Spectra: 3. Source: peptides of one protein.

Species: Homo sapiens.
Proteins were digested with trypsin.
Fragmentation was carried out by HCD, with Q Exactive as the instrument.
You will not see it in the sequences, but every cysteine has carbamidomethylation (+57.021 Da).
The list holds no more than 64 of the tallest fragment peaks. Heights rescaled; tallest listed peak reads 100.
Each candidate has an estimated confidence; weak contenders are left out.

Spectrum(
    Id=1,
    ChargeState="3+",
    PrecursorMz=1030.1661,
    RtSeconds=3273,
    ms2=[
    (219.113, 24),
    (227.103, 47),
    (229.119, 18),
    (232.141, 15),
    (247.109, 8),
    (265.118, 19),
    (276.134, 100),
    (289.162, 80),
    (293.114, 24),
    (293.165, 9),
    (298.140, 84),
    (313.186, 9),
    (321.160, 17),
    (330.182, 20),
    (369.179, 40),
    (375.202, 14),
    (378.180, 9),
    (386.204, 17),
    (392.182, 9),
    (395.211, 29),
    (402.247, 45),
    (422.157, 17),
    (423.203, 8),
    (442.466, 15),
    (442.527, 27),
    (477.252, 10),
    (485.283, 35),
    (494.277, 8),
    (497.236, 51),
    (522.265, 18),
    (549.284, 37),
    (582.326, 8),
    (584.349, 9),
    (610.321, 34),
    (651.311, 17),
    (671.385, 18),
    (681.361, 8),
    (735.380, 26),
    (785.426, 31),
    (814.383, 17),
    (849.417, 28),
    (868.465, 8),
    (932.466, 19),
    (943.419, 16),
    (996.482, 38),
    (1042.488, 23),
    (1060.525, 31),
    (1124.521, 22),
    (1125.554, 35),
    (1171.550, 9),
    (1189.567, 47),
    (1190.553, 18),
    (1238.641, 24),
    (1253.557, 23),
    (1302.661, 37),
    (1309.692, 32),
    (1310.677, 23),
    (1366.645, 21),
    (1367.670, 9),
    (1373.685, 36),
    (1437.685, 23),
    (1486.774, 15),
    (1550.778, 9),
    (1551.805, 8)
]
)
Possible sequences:
1) GFAFVEYEVPEAAQLALEQM(ox)NSVM(ox)LGGR, secure
Labelled peaks:
232.141 → y2
276.134 → b3
289.162 → y3
298.140 → int PEA
313.186 → int AQL
369.179 → int PEAA
392.182 → int VEY
395.211 → a4
402.247 → y4
422.157 → int EYE
423.203 → b4
485.283 → y5-CH4SO
494.277 → a5
497.236 → int PEAAQ
522.265 → b5
549.284 → y5
584.349 → y6-CH4SO
610.321 → int PEAAQL
651.311 → b6
671.385 → y7-CH4SO
735.380 → y7
785.426 → y8-CH4SO
814.383 → b7
849.417 → y8
932.466 → y9-CH4SO
943.419 → b8
1042.488 → b9
1060.525 → y10-CH4SO
1124.521 → y10
1189.567 → y11-CH4SO
1253.557 → y11
1366.645 → y12
1373.685 → y13-CH4SO
1437.685 → y13
1486.774 → y14-CH4SO
1550.778 → y14

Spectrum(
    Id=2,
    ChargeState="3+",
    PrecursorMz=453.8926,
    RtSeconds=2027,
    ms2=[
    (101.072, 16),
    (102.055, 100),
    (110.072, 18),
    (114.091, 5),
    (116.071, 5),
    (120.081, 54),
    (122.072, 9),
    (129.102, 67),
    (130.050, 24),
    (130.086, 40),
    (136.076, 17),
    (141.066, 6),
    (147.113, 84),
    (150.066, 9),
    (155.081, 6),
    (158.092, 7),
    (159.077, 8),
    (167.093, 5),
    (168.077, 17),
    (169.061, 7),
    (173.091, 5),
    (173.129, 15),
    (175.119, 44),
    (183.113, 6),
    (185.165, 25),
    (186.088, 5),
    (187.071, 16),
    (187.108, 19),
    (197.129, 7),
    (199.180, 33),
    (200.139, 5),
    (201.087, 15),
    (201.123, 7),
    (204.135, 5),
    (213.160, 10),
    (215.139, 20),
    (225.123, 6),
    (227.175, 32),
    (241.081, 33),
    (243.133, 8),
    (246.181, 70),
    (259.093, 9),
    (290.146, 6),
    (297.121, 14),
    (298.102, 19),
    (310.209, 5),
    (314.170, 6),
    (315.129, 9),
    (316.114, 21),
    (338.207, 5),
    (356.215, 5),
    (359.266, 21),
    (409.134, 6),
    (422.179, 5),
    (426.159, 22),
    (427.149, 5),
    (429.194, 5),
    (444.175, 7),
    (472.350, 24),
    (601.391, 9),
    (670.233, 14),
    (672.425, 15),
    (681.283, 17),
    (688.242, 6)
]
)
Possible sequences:
1) QGEEEDAEIIVK, secure
Labelled peaks:
101.072 → a1
102.055 → imm. E
129.102 → y1-H2O
130.086 → y1-NH3
147.113 → y1
158.092 → a2
168.077 → b2-H2O
169.061 → b2-NH3
186.088 → b2
246.181 → y2
297.121 → b3-H2O
298.102 → b3-NH3
314.170 → int AEI
315.129 → b3
316.114 → int GEE
338.207 → int EII-H2O
356.215 → int EII
359.266 → y3
426.159 → b4-H2O
427.149 → b4-NH3
444.175 → b4
472.350 → y4
601.391 → y5
670.233 → b6-H2O
672.425 → y6
688.242 → b6

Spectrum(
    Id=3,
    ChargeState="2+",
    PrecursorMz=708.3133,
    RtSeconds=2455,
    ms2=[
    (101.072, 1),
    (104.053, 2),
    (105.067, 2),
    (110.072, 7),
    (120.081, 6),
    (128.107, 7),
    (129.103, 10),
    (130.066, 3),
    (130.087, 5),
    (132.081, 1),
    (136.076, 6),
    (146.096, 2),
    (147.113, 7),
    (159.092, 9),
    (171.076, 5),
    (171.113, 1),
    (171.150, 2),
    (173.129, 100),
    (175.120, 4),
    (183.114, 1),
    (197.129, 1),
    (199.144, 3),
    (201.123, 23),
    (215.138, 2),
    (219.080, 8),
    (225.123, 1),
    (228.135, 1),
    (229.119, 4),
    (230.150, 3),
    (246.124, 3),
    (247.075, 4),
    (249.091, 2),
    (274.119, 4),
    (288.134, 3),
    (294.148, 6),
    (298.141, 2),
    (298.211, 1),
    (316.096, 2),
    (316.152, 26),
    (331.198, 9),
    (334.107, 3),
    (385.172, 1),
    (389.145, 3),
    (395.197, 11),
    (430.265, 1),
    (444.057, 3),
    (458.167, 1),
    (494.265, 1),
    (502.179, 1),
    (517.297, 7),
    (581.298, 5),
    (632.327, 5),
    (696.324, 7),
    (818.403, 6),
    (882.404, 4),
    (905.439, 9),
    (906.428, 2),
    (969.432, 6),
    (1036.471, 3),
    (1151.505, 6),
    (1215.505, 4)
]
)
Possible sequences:
1) SIDMSWDSVTM(ox)K, secure
Labelled peaks:
104.053 → imm. M
129.103 → y1-H2O
130.087 → y1-NH3
147.113 → y1
159.092 → imm. W
173.129 → a2
183.114 → b2-H2O
201.123 → b2
219.080 → int MS
229.119 → int ID
230.150 → y2-CH4SO
246.124 → int SW-CO
247.075 → int DM
249.091 → int TM(ox)
274.119 → int SW
294.148 → y2
298.141 → b3-H2O
316.096 → int DMS-H2O
316.152 → b3
331.198 → y3-CH4SO
334.107 → int DMS
389.145 → int SWD
395.197 → y3
430.265 → y4-CH4SO
494.265 → y4
517.297 → y5-CH4SO
581.298 → y5
632.327 → y6-CH4SO
696.324 → y6
818.403 → y7-CH4SO
882.404 → y7
905.439 → y8-CH4SO
969.432 → y8
1036.471 → y9-CH4SO
1151.505 → y10-CH4SO
1215.505 → y10

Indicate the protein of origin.
Poly(U)-binding-splicing factor PUF60 (PUF60, Q9UHX1).

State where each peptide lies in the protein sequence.
SIDMSWDSVTMK (157-168), GFAFVEYEVPEAAQLALEQMNSVMLGGR (171-198), QGEEEDAEIIVK (503-514).

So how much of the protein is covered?
Covered: 52 of 559 residues = 9%.